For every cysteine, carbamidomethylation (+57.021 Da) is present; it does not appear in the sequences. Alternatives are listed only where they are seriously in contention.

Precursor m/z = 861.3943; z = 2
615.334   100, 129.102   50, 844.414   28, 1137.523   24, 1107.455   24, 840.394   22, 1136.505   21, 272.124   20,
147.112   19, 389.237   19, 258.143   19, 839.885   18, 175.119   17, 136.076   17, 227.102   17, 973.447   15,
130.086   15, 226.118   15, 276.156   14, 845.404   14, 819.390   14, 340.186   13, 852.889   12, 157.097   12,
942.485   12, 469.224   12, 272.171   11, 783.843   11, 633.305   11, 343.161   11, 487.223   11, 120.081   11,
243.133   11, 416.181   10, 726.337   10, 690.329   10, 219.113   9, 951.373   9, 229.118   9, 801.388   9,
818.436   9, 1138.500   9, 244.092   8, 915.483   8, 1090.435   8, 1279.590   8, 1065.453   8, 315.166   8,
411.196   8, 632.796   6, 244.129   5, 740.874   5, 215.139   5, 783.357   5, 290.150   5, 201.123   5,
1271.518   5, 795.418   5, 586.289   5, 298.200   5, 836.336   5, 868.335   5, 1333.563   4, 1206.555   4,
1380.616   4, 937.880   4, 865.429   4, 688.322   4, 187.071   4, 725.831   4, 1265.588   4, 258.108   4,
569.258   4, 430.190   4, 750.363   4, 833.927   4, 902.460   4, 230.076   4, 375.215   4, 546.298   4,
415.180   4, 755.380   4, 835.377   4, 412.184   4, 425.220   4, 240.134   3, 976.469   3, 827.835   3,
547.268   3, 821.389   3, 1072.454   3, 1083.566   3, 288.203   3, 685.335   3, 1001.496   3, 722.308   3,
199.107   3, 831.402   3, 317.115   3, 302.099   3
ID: (+43.01)-LDADKYENDPELEK (very high, 99%)
PTMs: carbamylation on the N-terminus
Cleavages seen: 11 of 13
Taxon: Homo sapiens
Precursor neutral mass: 1720.774 Da
Residues the ladder does not order: N8-D9, P10-E11
Peak assignments:
129.102: a1
130.086: y1-NH3
136.076: Imm-Y
147.112: y1
157.097: b1
187.071: int. DA
199.107: int. PE-CO
215.139: int. EL-CO
227.102: int. PE
230.076: int. ND
243.133: int. EL
244.092: int. EN
244.129: a2
258.143: y2-H2O
272.124: b2
276.156: y2
302.099: int. DAD
315.166: a3
340.186: int. PEL
343.161: b3
389.237: y3
430.190: int. DADK
487.223: y8++
569.258: b5-NH3
586.289: b5
615.334: y5
632.796: y10++
690.329: y11++
725.831: y12++
783.357: y13++
844.414: y7
852.889: prec-NH3++
973.447: y8
1090.435: b9-NH3
1107.455: b9
1136.505: y9
1333.563: b11

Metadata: Sampled organism(s): Homo sapiens. Sample details: run type: fraction series; strain: HEK293; material: cells; dose: 250 µg peptide; fraction: 01. Digestion of the proteins employed trypsin. Method used for fragmentation: HCD.